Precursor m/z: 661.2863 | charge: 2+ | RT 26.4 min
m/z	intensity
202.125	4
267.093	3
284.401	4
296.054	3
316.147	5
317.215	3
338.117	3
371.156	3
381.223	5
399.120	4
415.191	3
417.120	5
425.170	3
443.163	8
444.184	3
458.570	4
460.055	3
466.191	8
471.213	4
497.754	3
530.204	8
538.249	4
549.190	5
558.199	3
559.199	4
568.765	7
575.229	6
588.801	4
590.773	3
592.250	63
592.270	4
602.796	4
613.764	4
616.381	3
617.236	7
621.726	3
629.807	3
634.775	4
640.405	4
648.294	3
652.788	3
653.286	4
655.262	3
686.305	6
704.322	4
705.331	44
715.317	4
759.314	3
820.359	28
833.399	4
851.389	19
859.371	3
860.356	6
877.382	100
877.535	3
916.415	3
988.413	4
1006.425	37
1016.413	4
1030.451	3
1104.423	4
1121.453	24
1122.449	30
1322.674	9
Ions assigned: y4 = 592.250 | y5 +I = 705.331 | y6 +D = 820.359 | y7 +G = 877.382 | y8 +E = 1006.425 | y9 +D = 1121.453 | b3 +SLD = 316.147 | b6 +EGD = 617.236 | y3-NH3 = 415.191 | y4-NH3 = 575.229 | y7-H2O = 859.371 | y7-NH3 = 860.356 | y8-H2O = 988.413 | y9-NH3 = 1104.423 | y9 iso1 = 1122.449
Likeliest peptide: SLDEGDIC[Carbamidomethyl]QER - high, 99%
PTMs: carbamidomethylation on C8
Chemical formula: C51H84N16O23S
Explained intensity: 63%
Cleavages seen: 6 of 10
Residues whose order the peaks leave open: S1-L2, C8-R11

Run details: Proteolysis was carried out with trypsin. Data acquired on timsTOF Pro.